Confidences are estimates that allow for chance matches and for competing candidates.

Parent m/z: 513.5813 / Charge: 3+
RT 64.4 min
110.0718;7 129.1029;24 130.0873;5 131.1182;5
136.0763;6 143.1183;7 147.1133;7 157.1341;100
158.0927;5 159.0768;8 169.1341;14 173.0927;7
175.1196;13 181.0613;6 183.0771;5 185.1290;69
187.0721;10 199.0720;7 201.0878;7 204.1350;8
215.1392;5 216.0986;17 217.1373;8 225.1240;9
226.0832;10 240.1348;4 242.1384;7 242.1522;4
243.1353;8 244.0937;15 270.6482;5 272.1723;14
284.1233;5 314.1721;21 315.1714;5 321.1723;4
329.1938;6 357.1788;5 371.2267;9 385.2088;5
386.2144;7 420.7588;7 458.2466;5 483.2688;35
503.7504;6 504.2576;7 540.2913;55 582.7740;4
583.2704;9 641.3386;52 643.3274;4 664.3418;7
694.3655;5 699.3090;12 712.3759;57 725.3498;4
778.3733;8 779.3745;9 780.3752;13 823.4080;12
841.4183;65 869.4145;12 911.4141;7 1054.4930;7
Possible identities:
- NELQNAGIDNHEGK - 99%
Modifications: none
Elemental formula: C62H99N21O25
Theoretical neutral mass: 1537.7121 Da
Error: +6.5 ppm
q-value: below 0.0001
Precursor neutral mass: 1537.722 Da
Stretches of unproven order: N1-E2, N5-A6, G7-I8, D9-E12
Identified fragments:
110.0718;7 [imm. H] 129.1029;24 [y1-H2O] 130.0873;5 [y1-NH3] 131.1182;5 [unassigned]
136.0763;6 [unassigned] 143.1183;7 [unassigned] 147.1133;7 [y1] 157.1341;100 [unassigned]
158.0927;5 [unassigned] 159.0768;8 [unassigned] 169.1341;14 [unassigned] 173.0927;7 [unassigned]
175.1196;13 [unassigned] 181.0613;6 [unassigned] 183.0771;5 [unassigned] 185.1290;69 [unassigned]
187.0721;10 [unassigned] 199.0720;7 [unassigned] 201.0878;7 [unassigned] 204.1350;8 [y2]
215.1392;5 [unassigned] 216.0986;17 [a2] 217.1373;8 [unassigned] 225.1240;9 [unassigned]
226.0832;10 [b2-H2O] 240.1348;4 [unassigned] 242.1384;7 [unassigned] 242.1522;4 [unassigned]
243.1353;8 [unassigned] 244.0937;15 [b2] 270.6482;5 [unassigned] 272.1723;14 [unassigned]
284.1233;5 [unassigned] 314.1721;21 [unassigned] 315.1714;5 [y3-H2O] 321.1723;4 [unassigned]
329.1938;6 [unassigned] 357.1788;5 [b3] 371.2267;9 [unassigned] 385.2088;5 [unassigned]
386.2144;7 [unassigned] 420.7588;7 [unassigned] 458.2466;5 [unassigned] 483.2688;35 [unassigned]
503.7504;6 [unassigned] 504.2576;7 [unassigned] 540.2913;55 [unassigned] 582.7740;4 [y11-H2O++]
583.2704;9 [y11-NH3++] 641.3386;52 [unassigned] 643.3274;4 [unassigned] 664.3418;7 [unassigned]
694.3655;5 [unassigned] 699.3090;12 [y6] 712.3759;57 [unassigned] 725.3498;4 [unassigned]
778.3733;8 [unassigned] 779.3745;9 [unassigned] 780.3752;13 [unassigned] 823.4080;12 [unassigned]
841.4183;65 [unassigned] 869.4145;12 [y8] 911.4141;7 [unassigned] 1054.4930;7 [y10]
Likely interfering peptide: ALEATGPGGPR [z=2] - 175.1196 -> y1, 185.1290 -> b2, 272.1723 -> y2, 314.1721 -> b3, 329.1938 -> y3, 385.2088 -> b4, 386.2144 -> y4, 483.2688 -> y5, 540.2913 -> y6, 641.3386 -> y7, 712.3759 -> y8, 841.4183 -> y9

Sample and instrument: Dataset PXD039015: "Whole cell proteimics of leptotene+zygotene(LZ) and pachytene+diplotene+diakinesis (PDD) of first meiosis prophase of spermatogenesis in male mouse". The biological material was derived from Mus musculus. The study asks how L-2-hydroxyglutarate made by the testis-specific lactate dehydrogenase C affects centromeres and heterochromatin during male meiosis. This dataset compares whole-cell proteomes of FACS-sorted leptotene/zygotene cells with pachytene/diplotene/diakinesis germ cells from reporter mouse testes, with five to six replicates per stage. Digest: trypsin. Measured on Q Exactive Plus (HCD).